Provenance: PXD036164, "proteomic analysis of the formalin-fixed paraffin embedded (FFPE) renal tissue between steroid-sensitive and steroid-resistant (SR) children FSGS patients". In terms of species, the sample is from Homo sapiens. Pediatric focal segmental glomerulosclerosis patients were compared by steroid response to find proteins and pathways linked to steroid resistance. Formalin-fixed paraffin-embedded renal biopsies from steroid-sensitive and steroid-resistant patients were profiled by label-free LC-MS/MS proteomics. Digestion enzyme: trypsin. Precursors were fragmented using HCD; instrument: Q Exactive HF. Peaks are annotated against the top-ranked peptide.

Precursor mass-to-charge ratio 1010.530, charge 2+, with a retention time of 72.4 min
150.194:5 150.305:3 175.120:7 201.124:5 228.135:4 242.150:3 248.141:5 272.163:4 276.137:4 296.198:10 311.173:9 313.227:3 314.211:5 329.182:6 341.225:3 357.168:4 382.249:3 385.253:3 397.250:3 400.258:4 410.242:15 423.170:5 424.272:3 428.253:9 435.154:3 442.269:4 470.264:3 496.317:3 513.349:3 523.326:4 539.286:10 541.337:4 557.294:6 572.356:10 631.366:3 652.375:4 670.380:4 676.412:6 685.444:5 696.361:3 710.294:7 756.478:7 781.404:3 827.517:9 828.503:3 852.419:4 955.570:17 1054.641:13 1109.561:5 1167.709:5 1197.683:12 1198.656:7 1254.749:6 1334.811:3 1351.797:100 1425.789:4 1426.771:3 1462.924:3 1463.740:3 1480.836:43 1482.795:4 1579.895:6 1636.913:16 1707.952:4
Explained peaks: 1197.683 y10 | 710.294 b6 | 1579.895 y14-H2O | 248.141 a2 | 423.170 b3 | 276.137 b2 | 1425.789 y12 | 631.366 y5
Peptide candidates:
1) (cam)-AFM(ox)TADLPNELIELLEK 0.40
Observed mass: 2019.045 Da